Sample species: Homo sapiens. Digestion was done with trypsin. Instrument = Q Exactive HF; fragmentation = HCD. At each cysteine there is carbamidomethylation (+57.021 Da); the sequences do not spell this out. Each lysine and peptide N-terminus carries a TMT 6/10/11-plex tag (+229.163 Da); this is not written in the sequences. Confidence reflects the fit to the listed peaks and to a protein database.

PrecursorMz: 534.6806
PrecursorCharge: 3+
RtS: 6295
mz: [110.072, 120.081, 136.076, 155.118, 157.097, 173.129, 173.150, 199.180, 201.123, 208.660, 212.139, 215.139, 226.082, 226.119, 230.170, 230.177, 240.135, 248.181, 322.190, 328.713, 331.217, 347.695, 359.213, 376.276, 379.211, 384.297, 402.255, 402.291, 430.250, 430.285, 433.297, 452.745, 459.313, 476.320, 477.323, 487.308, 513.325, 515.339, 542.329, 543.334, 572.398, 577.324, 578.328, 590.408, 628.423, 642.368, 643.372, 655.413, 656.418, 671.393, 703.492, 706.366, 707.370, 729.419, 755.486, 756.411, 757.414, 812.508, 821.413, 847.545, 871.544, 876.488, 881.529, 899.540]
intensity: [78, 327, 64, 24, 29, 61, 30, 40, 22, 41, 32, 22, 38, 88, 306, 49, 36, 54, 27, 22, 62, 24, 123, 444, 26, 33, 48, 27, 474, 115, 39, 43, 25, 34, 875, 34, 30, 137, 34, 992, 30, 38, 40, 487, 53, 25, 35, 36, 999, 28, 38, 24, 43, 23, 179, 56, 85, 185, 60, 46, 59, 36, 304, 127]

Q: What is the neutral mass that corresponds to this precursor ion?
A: (m/z − 1.00728) × 3 = 1601.020 Da.

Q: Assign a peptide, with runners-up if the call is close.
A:
- EAIIVGSIITK (99%)

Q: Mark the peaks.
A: 157.097 (int VG) | 173.129 (int SI-CO) | 201.123 (int SI) | 215.139 (int IT) | 230.170 (tag ion) | 331.217 (a1) | 359.213 (b1) | 376.276 (y1) | 402.255 (a2) | 430.250 (b2) | 459.313 (y2-H2O) | 477.323 (y2) | 515.339 (a3) | 543.334 (b3) | 572.398 (y3-H2O) | 590.408 (y3) | 628.423 (a4) | 656.418 (b4) | 703.492 (y4) | 755.486 (b5) | 812.508 (b6) | 847.545 (y6) | 871.544 (a7) | 881.529 (b7-H2O) | 899.540 (b7)

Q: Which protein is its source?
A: Bystin (BYSL, Q13895), residues 304 to 314.

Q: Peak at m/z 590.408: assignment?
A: That's y3 at m/z 590.408, in other words the last 3 residues (ITK), charge 1+.

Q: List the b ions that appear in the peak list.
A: b1, b2, b3, b4, b5, b6 and b7.

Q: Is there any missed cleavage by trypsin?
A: No missed cleavages.